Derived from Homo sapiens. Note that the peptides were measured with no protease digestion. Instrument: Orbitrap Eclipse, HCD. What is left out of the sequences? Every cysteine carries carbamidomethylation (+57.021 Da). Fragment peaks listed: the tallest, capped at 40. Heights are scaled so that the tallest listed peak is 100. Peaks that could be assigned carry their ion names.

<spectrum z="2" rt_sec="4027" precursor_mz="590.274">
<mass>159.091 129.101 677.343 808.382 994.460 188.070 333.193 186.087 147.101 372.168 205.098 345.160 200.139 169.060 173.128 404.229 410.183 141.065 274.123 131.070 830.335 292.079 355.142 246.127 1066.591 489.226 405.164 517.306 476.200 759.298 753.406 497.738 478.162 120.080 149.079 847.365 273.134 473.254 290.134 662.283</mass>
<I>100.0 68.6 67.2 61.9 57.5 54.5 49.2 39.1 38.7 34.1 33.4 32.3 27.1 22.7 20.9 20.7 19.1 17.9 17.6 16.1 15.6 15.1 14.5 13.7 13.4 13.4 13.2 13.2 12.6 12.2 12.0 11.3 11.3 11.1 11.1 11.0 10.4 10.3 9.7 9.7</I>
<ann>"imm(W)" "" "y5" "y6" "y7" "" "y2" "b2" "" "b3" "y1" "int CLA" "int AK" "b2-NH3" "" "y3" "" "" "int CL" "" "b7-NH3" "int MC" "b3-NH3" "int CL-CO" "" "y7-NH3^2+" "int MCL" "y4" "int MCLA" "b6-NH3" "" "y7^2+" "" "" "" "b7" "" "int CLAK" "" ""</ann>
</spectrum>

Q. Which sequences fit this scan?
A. ANWMCLAKW
Match confidence: 99%

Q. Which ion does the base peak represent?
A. The peak at m/z 159.091 is the ion imm(W), which here means the immonium ion of tryptophan.

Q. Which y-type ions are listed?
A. y1, y2, y3, y4, y5, y6 and y7.